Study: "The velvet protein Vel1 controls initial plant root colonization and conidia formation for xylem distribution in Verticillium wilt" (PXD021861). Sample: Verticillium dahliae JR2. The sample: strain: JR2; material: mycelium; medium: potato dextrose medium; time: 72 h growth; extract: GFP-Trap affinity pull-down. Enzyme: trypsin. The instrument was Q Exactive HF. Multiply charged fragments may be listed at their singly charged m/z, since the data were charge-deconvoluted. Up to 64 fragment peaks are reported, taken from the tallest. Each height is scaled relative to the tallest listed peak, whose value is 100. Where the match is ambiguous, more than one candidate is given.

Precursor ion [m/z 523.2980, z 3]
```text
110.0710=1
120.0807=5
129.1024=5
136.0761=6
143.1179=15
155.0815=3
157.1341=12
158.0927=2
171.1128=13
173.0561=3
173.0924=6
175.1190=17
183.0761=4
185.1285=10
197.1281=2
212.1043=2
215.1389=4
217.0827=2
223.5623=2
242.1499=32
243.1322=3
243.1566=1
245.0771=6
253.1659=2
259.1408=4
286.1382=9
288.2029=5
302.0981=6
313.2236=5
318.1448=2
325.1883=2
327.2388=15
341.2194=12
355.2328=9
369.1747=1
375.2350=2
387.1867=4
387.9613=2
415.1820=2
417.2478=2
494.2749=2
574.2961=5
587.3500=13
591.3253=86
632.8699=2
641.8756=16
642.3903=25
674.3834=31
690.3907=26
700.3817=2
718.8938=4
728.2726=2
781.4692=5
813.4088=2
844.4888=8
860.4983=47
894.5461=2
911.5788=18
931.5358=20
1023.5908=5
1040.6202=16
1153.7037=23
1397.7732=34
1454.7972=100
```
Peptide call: LGDEIEIRPGIVTR (0.99)
Modified residues: none; Share of listed intensity explained: 51%; Cleavages seen: 9 of 13; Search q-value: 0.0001; Source protein: Eukaryotic translation initiation factor 2 subunit gamma (BJF96_g4736, A0A2J8CYL5); Residues whose order the peaks leave open: I7-R8, P9-I11, V12-T13
Fragment matches:
143.1179,a2
155.0815,int. PG
158.0927,y1-NH3
171.1128,b2
173.0561,int. GD
175.1190,y1
215.1389,int. EI-CO
217.0827,int. DE-CO
243.1322,int. EI
245.0771,int. DE
259.1408,y2-NH3
286.1382,b3
302.0981,int. GDE
375.2350,y3
387.1867,a4
415.1820,b4
632.8699,y11-H2O^2
641.8756,y11^2
642.3903,y6
690.3907,y12-H2O^2
718.8938,y13-H2O^2
781.4692,y7-NH3
894.5461,y8-NH3
911.5788,y8
1023.5908,y9-NH3
1040.6202,y9
1153.7037,y10
1397.7732,y12
1454.7972,y13